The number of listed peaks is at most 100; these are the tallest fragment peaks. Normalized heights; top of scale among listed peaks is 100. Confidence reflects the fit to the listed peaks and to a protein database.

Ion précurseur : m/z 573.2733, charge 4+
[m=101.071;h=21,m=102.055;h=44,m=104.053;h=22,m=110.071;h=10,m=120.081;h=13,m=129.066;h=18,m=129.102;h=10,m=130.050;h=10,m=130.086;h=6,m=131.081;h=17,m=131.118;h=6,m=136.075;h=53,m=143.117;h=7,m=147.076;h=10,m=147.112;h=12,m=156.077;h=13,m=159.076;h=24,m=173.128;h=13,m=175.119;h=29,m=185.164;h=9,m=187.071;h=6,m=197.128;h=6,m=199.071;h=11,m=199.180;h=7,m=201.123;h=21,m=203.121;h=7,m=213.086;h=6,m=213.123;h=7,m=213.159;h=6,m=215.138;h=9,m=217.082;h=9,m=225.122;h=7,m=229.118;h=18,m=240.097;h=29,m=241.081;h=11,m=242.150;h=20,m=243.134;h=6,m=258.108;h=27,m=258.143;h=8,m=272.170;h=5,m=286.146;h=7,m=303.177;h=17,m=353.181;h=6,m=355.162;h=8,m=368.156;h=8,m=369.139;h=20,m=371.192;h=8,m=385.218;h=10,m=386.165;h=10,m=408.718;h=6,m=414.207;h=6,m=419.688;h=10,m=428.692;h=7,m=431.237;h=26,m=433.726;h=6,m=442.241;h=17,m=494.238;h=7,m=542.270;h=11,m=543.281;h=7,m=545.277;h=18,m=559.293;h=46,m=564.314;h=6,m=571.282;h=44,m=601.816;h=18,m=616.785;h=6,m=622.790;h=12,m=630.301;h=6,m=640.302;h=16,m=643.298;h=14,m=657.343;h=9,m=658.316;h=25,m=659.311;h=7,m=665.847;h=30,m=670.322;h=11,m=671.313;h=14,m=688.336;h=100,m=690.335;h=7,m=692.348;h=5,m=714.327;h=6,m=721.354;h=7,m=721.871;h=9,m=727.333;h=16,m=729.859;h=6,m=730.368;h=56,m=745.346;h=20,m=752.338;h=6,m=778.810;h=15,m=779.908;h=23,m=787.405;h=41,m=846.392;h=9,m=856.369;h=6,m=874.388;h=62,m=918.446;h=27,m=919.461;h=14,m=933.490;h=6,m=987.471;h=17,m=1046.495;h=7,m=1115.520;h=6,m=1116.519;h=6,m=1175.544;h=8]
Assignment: RLDGESSELQEQMVEQQQR (99%)
Calculated monoisotopic mass: 2289.0655 Da | Error: -0.6 ppm | Intensity explained: 62% | Organism: Homo sapiens | Observed mass: 2289.064 Da | Order not shown by the fragments: R1-D3
Matched peaks: y1 at 175.12, y2 at 303.18, y3 at 431.24, y4 at 559.29, y5 at 688.34, y6 at 787.41, y7 at 918.45, y8 at 1046.50, y9 at 1175.54, b3 at 385.22, b4 at 442.24, b5 at 571.28, b5++ at 286.15, b6 at 658.32, b7 at 745.35, b8 at 874.39, b9 at 987.47, b9++ at 494.24, b10 at 1115.52, b11++ at 622.79, b13++ at 752.34, y3-NH3 at 414.21, y4-NH3 at 542.27, y5-H2O at 670.32, y5-NH3 at 671.31, y10-H2O++ at 643.30, b6-H2O at 640.30, b7-H2O at 727.33, b8-H2O at 856.37, b8-H2O++ at 428.69, a8 at 846.39, GE-CO internal at 159.08, GE internal at 187.07, ES-H2O internal at 199.07, LD-CO internal at 201.12, EL-CO internal at 215.14, ES internal at 217.08, EL-H2O internal at 225.12, LD internal at 229.12, QE-H2O internal at 240.10, LQ internal at 242.15, EL internal at 243.13, QE internal at 258.11, ELQ-H2O internal at 353.18, QEQ-H2O internal at 368.16, ELQ internal at 371.19, QEQ internal at 386.17, Imm-Q at 101.07, Imm-E at 102.06, Imm-M at 104.05, b10 isotope at 1116.52

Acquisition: The sample under study is from Homo sapiens. The sample: material: colorectal tissue, microdissected cells (FFPE); clinical group: adenoma. Enzyme used for proteolysis: trypsin. Ions fragmented via HCD.